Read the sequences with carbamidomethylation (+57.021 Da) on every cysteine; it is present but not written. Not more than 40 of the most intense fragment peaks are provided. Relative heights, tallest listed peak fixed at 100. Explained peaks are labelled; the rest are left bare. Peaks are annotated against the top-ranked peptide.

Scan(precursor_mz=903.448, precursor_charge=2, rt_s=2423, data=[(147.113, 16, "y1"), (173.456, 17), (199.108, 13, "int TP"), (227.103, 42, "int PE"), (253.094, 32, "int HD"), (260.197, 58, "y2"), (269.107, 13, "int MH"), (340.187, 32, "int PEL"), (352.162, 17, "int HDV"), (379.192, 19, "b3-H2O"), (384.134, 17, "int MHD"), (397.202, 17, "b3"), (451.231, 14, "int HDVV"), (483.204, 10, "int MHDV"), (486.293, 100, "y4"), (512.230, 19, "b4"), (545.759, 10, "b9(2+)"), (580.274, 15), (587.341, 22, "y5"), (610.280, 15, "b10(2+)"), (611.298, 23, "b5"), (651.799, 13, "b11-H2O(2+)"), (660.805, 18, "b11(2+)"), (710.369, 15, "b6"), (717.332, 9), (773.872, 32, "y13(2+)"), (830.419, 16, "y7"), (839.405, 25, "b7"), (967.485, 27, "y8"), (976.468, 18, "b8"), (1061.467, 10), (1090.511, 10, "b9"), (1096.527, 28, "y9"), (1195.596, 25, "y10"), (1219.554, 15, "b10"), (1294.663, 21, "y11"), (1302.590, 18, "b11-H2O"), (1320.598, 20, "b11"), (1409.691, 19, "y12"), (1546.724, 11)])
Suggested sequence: KMHDVVEHNETPELK, 99%
Elemental formula: C77H124N22O26S
Intensity explained: 93%
Backbone bonds with an ion: 12 of 14
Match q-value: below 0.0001
Source protein: Large ribosomal subunit protein uL30 (rpmD, Q8RIH4)
Position in protein: 30-44
Taxon: Fusobacterium nucleatum
Order not shown by the fragments: K1-M2, P12-E13

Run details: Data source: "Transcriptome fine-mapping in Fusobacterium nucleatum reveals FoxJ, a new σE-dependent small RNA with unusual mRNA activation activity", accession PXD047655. The specimen is from Fusobacterium nucleatum subsp. nucleatum ATCC 23726. The sample: strain: ATCC 23726; material: cells; genome: NZ_CP028109.1. Protease for the digest: trypsin. Mass spectrometer Orbitrap Fusion, fragmentation HCD.